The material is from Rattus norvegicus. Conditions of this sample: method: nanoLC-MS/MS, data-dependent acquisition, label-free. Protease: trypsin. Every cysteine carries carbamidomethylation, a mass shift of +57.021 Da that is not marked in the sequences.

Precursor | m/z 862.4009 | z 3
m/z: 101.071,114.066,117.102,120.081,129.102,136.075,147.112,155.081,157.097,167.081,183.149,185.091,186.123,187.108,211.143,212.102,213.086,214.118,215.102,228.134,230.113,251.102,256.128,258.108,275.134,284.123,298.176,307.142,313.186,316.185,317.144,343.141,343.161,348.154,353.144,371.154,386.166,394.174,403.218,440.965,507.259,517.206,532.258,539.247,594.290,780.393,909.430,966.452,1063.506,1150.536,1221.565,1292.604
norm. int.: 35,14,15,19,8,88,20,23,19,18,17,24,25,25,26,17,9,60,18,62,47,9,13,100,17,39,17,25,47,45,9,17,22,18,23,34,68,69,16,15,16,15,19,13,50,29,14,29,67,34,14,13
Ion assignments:
immonium Q 101.071
y1-18 129.102
immonium Y 136.075
y1 147.112
int. PG 155.081
int. SP-28 157.097
int. SP-18 167.081
int. SP 185.091
int. SV 187.108
int. VQ 228.134
a2 230.113
int. SY 251.102
int. ASP 256.128
b2 258.108
int. PGE 284.123
y2 307.142
int. TQS 317.144
int. PSY 348.154
int. SPGE 371.154
b3 386.166
y3 394.174
y4 507.259
b4 517.206
y10^2+ 532.258
y5 594.290
y7 780.393
y8 909.430
y9 966.452
y10 1063.506
y11 1150.536
y12 1221.565
y13 1292.604
Hits:
#1 [Carbamyl]-DVQMTQSPSYLAASPGESVSISCK - 85%
#2 something unlisted - 15%
Matched intensity: 70%
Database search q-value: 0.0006